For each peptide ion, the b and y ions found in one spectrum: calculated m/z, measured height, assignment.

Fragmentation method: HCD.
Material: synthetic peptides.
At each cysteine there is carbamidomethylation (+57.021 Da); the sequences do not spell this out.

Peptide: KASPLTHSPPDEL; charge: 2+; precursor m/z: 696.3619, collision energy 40
132.102	6	y1
200.139	14	b2
261.145	3	y2
287.171	12	b3
368.211	3	b7²⁺
376.171	3	y3
384.224	1	b4
411.727	3	b8²⁺
460.253	2	b9²⁺
473.224	29	y4
497.308	2	b5
553.280	1	y10²⁺
566.293	2	b11²⁺
570.277	100	y5
598.356	4	b6
657.309	5	y6
735.415	6	b7
822.447	11	b8
895.416	1	y8
1105.552	3	y10
1131.579	1	b11
1192.584	1	y11

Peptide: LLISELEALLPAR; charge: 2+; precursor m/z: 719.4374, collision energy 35
175.119	26	y1
227.175	100	b2
340.259	15	b3
343.209	47	y3
456.293	26	y4
556.334	5	b5
569.377	15	y5
640.414	29	y6
769.457	33	y7
869.498	5	b8
882.541	27	y8
1011.583	15	y9
1098.615	53	y10
1211.699	25	y11

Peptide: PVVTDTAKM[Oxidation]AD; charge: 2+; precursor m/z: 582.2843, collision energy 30
134.045	2	y1
197.128	100	b2
205.082	4	y2
296.197	33	b3
352.117	9	y3
397.245	6	b4
480.212	12	y4
512.271	8	b5
515.766	10	b10²⁺
551.249	7	y5
613.319	3	b6
652.297	13	y6
684.356	5	b7
767.324	14	y7
812.451	9	b8
868.372	40	y8
959.487	1	b9
967.440	53	y9
1030.524	1	b10
1066.509	9	y10

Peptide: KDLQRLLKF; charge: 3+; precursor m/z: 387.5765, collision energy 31
166.086	100	y1
244.129	6	b2
294.181	31	y2
321.190	9	b5²⁺
357.213	3	b3
377.732	7	b6²⁺
402.758	5	y6²⁺
407.265	3	y3
434.274	8	b7²⁺
459.300	12	y7²⁺
498.322	2	b8²⁺
516.814	22	y8²⁺
520.349	2	y4
676.450	9	y5
754.457	4	b6
804.509	18	y6
867.541	60	b7